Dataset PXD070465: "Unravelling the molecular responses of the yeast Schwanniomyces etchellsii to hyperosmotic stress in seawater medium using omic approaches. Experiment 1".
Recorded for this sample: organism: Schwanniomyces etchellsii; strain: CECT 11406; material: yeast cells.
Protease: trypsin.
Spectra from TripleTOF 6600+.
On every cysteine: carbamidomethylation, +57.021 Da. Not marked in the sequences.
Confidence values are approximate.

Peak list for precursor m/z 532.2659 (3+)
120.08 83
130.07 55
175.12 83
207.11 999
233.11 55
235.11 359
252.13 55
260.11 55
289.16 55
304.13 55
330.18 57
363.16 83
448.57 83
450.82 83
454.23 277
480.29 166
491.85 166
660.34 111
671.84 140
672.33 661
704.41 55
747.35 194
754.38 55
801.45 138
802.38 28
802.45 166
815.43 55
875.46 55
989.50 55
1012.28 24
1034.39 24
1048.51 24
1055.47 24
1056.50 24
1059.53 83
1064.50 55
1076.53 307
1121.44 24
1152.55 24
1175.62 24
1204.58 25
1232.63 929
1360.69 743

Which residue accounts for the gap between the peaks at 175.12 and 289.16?
It works out to 114.04, which fits asparagine (N) (residue mass 114.04).

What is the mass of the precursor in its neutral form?
The m/z less the proton mass (1.00728), all multiplied by 3, is 1593.776 Da.

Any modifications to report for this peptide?
No, nothing to report.

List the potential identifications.
SFQGVSNKSELENR
ID confidence: 0.99

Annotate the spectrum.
{"immonium F": 120.08, "y1": 175.12, "a2": 207.11, "b2": 235.11, "y2": 289.16, "y12³⁺": 454.23, "y5": 660.34, "y12-H2O²⁺": 671.84, "y12-NH3²⁺": 672.33, "y6": 747.35, "y13²⁺": 754.38, "y7": 875.46, "y8": 989.50, "y9-NH3": 1059.53, "b10": 1064.50, "y9": 1076.53, "y10": 1175.62, "y11": 1232.63, "y12": 1360.69}